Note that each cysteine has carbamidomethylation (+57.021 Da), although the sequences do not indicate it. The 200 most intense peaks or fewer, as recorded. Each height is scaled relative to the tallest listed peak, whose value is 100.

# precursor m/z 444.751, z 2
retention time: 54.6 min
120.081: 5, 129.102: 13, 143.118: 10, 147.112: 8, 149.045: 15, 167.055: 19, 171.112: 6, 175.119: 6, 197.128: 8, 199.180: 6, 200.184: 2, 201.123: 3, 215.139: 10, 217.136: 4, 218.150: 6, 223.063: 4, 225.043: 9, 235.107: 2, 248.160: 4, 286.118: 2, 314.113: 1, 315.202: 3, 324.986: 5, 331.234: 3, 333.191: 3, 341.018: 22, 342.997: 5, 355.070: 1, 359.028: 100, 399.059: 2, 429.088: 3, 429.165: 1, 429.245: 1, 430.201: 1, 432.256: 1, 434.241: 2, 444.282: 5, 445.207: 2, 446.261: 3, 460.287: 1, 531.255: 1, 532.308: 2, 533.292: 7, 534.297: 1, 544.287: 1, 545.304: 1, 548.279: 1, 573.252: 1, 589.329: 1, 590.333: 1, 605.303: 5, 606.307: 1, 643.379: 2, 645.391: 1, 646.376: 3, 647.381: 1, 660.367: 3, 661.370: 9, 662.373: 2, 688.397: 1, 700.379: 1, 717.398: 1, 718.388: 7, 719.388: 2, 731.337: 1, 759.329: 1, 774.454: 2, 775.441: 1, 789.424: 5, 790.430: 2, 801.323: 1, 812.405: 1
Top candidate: VALGNTWK (highly likely)
Chemical formula: C41H65N11O11; Theoretical neutral mass: 887.4865 Da
Ion assignments:
129.102: y1-H2O
143.118: a2
147.112: y1
718.388: y6
171.112: b2
605.303: y5
789.424: y7
333.191: y2
790.430: y7 iso1
434.241: y3
719.388: y6 iso1
548.279: y4
606.307: y5 iso1
531.255: y4-NH3
700.379: y6-H2O

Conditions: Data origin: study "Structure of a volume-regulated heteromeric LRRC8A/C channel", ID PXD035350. The study's record names Homo sapiens and Mus musculus. The enzyme used for digestion was trypsin. Acquisition instrument: Orbitrap Exploris 480.